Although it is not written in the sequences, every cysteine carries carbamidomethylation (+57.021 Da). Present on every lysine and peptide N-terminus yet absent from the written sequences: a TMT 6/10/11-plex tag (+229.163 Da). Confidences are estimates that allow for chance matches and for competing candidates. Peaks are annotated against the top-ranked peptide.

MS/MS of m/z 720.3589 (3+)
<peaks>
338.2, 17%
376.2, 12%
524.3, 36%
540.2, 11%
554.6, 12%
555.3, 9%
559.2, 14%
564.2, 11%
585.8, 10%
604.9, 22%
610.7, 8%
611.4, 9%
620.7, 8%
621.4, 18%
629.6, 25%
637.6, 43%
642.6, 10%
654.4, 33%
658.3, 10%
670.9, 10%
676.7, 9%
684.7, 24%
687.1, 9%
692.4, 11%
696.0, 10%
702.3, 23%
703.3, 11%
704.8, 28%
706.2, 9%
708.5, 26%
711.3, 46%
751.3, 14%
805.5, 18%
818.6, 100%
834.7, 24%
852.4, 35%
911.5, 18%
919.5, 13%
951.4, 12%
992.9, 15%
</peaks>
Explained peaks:
338.2: y2
524.3: y4
751.3: y6
376.2: y6^2
852.4: y7
951.4: y8
620.7: y10^2
658.3: b4
805.5: b5
919.5: b6
604.9: b8^2
654.4: b9^2
704.8: b10^2
818.6: b12^2
911.5: b14^2
992.9: b15^2
696.0: b10-H2O^2
Best candidate: SLDLFNCEVTNLN[+0.9840]AYR (90%)
Modifications: deamidation on N13
Elemental formula: C91[13C]4H148N23[15N]O31S
Error: -0.9 ppm
Explained intensity: 51%
Backbone bonds with an ion: 9 of 15
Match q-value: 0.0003
Neutral mass: 2158.055 Da
Order taken from the database: S1-L4, C7-E8, N11-L12, N13-A14

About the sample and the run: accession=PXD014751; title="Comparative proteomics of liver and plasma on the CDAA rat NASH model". Derived from Rattus norvegicus. The sample: strain: Han Wistar (RjHan:WI); time: 12 weeks on diet; diet: CDAA and CSAA animals mixed in one TMT plex. Digestion of the proteins employed trypsin. Acquisition: CID on Orbitrap Fusion Lumos. Expect fragment mass errors of up to 0.5 m/z.